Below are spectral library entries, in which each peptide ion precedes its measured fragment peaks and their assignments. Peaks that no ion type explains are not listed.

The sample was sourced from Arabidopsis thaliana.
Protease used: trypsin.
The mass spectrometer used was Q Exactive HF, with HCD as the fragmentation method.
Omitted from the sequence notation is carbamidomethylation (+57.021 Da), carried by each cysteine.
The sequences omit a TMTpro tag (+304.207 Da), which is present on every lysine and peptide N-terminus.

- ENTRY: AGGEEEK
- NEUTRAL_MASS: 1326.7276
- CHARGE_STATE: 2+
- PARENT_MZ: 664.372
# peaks
305.214|936 intact tag
348.257|393 a1
376.252|980 b1
433.273|293 b2
451.320|999 y1
462.295|354 a3
490.293|184 b3
580.360|524 y2
591.342|131 a4
619.335|511 b4
655.365|122 precursor-H2O²⁺
709.406|357 y3
720.383|133 a5
748.380|456 b5
838.451|106 y4
849.433|142 a6
877.422|671 b6
952.491|769 y6
$$$$
Estimated probability: 99%